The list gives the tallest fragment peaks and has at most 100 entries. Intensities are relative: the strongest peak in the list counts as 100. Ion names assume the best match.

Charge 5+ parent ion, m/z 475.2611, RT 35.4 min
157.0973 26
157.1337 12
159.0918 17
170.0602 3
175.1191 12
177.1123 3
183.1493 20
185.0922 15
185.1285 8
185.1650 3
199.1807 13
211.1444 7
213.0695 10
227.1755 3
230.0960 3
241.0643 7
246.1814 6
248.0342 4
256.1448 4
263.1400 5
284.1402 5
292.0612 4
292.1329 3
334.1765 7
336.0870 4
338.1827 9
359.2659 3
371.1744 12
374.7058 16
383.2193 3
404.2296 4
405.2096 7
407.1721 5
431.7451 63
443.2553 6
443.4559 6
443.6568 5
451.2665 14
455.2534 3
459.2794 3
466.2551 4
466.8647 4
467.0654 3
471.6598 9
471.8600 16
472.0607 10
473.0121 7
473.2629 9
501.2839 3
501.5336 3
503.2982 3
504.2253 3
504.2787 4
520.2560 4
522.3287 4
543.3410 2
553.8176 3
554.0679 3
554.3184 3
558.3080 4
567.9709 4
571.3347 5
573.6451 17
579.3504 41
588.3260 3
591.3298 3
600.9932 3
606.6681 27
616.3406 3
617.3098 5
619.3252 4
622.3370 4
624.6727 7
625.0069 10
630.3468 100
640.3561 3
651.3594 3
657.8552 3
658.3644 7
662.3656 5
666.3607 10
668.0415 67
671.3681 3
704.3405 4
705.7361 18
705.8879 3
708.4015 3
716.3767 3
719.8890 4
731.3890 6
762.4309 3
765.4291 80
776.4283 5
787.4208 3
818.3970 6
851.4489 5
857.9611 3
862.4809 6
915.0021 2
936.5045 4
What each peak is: y1 175.1191, y2 338.1827, y3 451.2665, y4 588.3260, y6 787.4208, y9++ 558.3080, y10++ 622.3370, y11++ 657.8552, y12++ 731.3890, y14+++ 573.6451, y15+++ 606.6681, y16+++ 630.3468, y17+++ 668.0415, y18+++ 705.7361, y19^5 443.2553, b3 371.1744, y14-NH3++ 851.4489, y16-NH3++ 936.5045, a2 230.0960, p-H2O^5 471.6598, p-NH3^5 471.8600, y19^5 isotope 443.4559, y19^5 2nd isotope 443.6568, p-NH3^5 isotope 472.0607
Peptide: C[Carbamidomethyl]PIIAVTRFAQTARQAHLYR (very strong)
Elemental formula: C105H170N34O27S
Precursor error: -0.2 ppm
Bond coverage: 15 of 19
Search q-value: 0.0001
Taxon: Drosophila melanogaster
Residues the ladder does not order: T7-R8, T12-R14, Q15-A16

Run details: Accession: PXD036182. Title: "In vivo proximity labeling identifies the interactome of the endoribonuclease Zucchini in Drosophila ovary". This sample is of Drosophila melanogaster origin. Recorded for this sample: material: ovary; genotype: transgenic Zucchini-TurboID; treatment: bait: Zucchini-TurboID; extract: streptavidin-enriched biotinylated peptides. The peptides come from proteins digested with trypsin. The measurements used Orbitrap Eclipse as the mass spectrometer and HCD for fragmentation.